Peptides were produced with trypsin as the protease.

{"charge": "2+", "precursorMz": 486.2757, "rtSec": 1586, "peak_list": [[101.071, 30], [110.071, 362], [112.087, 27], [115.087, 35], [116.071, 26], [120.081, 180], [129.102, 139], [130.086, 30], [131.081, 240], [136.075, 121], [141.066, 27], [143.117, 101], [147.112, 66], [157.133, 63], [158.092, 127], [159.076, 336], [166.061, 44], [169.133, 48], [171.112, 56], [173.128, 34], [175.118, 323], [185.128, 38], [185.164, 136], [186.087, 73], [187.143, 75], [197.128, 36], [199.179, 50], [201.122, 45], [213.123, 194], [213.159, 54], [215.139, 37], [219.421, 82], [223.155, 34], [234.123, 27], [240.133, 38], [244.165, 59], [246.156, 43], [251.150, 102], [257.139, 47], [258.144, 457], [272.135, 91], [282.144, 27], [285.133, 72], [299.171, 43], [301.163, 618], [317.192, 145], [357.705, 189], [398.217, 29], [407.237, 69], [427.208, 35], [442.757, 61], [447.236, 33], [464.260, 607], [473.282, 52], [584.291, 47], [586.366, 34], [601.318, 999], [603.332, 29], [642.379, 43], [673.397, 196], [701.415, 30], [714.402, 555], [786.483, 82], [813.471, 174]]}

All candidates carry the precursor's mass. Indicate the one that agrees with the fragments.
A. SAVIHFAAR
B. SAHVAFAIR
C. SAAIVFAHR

A: SAVIHFAAR. Matched b and y ions by option: 13 for A, 5 for B and 5 for C.

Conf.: confident, 99%
Identified fragments: y(1) = 175.118 | y(2) = 246.156 | y(3) = 317.192 | y(4) = 464.260 | y(5) = 601.318 | y(5)²⁺ = 301.163 | y(6) = 714.402 | y(6)²⁺ = 357.705 | y(7) = 813.471 | y(7)²⁺ = 407.237 | y(8)²⁺ = 442.757 | b(2) = 159.076 | b(3) = 258.144 | y(1)-NH3 = 158.092 | y(4)-NH3 = 447.236 | y(5)-NH3 = 584.291 | b(2)-H2O = 141.066 | b(3)-H2O = 240.133 | a(2) = 131.081 | internal-AV-CO = 143.117 | internal-AV = 171.112 | internal-VI-CO = 185.164 | internal-VI = 213.159 | internal-IH-CO = 223.155 | internal-IH = 251.150 | internal-HF-CO = 257.139 | internal-HF = 285.133 | internal-IHF = 398.217 | internal-HFAA = 427.208 | immonium H = 110.071 | immonium R-NH3 = 112.087 | immonium F = 120.081